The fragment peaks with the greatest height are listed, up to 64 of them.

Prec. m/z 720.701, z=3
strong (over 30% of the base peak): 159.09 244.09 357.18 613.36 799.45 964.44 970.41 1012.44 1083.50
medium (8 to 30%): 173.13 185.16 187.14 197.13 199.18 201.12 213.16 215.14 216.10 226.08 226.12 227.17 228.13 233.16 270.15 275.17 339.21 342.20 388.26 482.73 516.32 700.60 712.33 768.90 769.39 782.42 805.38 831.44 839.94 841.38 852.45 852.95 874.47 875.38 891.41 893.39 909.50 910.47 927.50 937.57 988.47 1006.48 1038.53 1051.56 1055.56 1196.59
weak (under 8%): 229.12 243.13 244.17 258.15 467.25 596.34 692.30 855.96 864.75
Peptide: ITFTDEGELVQQWPQIQK (99%)
PTMs: none
Formula: C98H150N24O31
Monoisotopic mass: 2159.0899 Da
Intensity explained: 39%
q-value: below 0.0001
Residues whose order the peaks leave open: I1-T2, F3-E8, Q17-K18
Peaks accounted for: 159.09 [W immonium], 187.14 [a2], 197.13 [b2-H2O], 215.14 [b2], 258.15 [y2-NH3], 275.17 [y2], 339.21 [internal PQI], 342.20 [internal ELV], 388.26 [y3], 516.32 [y4], 596.34 [y5-NH3], 613.36 [y5], 782.42 [y6-NH3], 799.45 [y6], 875.38 [b8-H2O], 893.39 [b8], 927.50 [y7], 988.47 [b9-H2O], 1006.48 [b9], 1038.53 [y8-NH3], 1055.56 [y8]
Probable second peptide in the scan: NELLEEFMDTAK, 2+, precursor 720.34. Ions: 244.09 [b2], 357.18 [b3], 712.33 [y6], 841.38 [y7], 1196.59 [y10]

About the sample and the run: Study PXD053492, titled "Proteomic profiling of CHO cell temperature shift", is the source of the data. Species sampled: Cricetulus griseus. The peptides come from proteins digested with trypsin. The instrument in this experiment was Orbitrap Eclipse; ions were fragmented by HCD.